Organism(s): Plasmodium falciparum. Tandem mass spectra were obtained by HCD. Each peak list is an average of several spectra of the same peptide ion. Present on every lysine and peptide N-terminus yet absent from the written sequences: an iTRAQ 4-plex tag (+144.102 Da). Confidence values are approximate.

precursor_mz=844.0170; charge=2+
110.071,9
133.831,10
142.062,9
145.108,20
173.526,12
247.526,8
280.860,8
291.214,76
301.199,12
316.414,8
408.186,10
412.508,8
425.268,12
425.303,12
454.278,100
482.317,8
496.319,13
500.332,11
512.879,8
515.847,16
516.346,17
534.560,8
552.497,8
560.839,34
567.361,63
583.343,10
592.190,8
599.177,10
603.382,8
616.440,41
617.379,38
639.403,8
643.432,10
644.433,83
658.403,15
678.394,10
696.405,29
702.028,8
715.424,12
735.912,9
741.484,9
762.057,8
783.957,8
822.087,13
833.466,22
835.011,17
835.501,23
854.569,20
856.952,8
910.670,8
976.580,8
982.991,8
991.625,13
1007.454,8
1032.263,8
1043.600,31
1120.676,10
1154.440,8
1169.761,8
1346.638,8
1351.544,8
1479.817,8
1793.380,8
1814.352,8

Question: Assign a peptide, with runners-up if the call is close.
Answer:
1. LNKPIHELYK, probability 0.99

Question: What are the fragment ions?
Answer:
mz,ion
291.214,y(1)
454.278,y(2)
567.361,y(3)
696.405,y(4)
833.466,y(5)
1043.600,y(7)
658.403,y(8)++
715.424,y(9)++
644.433,b(3)
741.484,b(4)
854.569,b(5)
991.625,b(6)
496.319,b(6)++
1120.676,b(7)
560.839,b(7)++
617.379,b(8)++
678.394,y(4)-H2O
616.440,a(3)
835.011,precursor-H2O++
835.501,precursor-NH3++
110.071,Imm-H
145.108,whole tag